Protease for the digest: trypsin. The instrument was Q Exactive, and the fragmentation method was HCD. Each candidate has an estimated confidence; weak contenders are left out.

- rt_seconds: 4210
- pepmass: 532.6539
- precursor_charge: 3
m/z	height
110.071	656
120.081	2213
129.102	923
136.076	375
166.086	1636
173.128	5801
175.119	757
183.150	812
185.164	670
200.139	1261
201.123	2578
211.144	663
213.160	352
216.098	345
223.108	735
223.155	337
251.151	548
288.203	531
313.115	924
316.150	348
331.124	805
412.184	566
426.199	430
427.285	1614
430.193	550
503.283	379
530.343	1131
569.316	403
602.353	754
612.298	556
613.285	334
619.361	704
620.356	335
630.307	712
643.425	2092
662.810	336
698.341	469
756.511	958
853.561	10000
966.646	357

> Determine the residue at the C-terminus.
R, arginine.

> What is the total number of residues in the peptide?
The peptide is 13 residues long.

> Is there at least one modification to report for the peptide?
Affirmative: a diglycine remnant of ubiquitin on K11.

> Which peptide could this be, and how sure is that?
SLVDNTLPLLK(+114.04)IR - near certain, 99%

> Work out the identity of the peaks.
[(173.128, "a2"), (175.119, "y1"), (183.150, "int. LP-CO"), (185.164, "int. LV-CO"), (201.123, "b2"), (211.144, "int. LP"), (213.160, "int. LV"), (216.098, "int. NT"), (288.203, "y2"), (313.115, "int. DNT-H2O"), (331.124, "int. DNT"), (427.285, "y6^2+"), (430.193, "int. VDNT"), (530.343, "y3"), (612.298, "b6-H2O"), (613.285, "b6-NH3"), (630.307, "b6"), (643.425, "y4"), (756.511, "y5"), (853.561, "y6"), (966.646, "y7")]

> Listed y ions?
y1, y2, y3, y4, y5, y6 and y7.

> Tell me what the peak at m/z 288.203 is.
m/z 288.203 is labelled y2, which refers to the last 2 residues (IR), charge 1+.

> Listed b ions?
b2 and b6.

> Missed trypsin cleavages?
No missed cleavages.